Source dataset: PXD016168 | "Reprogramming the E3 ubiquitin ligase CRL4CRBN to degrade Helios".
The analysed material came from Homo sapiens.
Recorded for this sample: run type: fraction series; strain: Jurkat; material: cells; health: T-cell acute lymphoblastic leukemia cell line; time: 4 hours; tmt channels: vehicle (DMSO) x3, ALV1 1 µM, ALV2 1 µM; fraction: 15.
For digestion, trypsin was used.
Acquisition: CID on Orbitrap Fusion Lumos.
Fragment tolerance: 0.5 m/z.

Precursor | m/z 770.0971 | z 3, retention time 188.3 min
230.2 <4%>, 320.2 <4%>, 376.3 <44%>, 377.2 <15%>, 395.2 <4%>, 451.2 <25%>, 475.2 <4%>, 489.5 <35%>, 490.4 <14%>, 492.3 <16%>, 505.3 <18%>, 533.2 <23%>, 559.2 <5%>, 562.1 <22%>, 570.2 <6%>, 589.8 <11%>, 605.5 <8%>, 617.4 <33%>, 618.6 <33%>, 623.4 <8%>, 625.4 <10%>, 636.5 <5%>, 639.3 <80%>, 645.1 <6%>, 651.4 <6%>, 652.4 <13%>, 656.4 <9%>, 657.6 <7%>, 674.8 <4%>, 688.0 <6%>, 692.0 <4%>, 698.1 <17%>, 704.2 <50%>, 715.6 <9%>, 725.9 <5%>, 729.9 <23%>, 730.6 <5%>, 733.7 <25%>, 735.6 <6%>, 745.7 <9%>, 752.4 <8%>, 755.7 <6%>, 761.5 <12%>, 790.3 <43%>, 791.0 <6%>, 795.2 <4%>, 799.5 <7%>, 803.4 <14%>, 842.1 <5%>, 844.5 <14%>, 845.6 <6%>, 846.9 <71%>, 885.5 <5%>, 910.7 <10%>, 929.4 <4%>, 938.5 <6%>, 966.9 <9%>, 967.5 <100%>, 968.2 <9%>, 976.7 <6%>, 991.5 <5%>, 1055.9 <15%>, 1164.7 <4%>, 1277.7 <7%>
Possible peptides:
* (+229.16)-MVVDAVM(+15.99)MLDDLLQLK(+229.16) [moderate]
* (+229.16)-MVVDAVMM(+15.99)LDDLLQLK(+229.16) [very weak]
These differ only in where the modification sits.
Source protein: T-complex protein 1 subunit eta (CCT7, Q99832)
Residues: 178-193
Precursor neutral mass: 2307.269 Da
Marked peaks for the first candidate: y(1) at 376.3 | y(1) M+1 at 377.2 | y(2) at 489.5 | y(2) M+1 at 490.4 | b(3) at 559.2 | b(8)(2+) at 562.1 | y(3) at 617.4 | b(9)(2+) at 618.6 | b(4)-18 at 656.4 | y(4) at 730.6 | b(11)(2+) at 733.7 | b(5) at 745.7 | b(12)(2+) at 790.3 | b(6) at 844.5 | b(6) M+1 at 845.6 | b(13)(2+) at 846.9 | b(14)(2+) at 910.7 | b(15)(2+) at 966.9 | b(7) at 991.5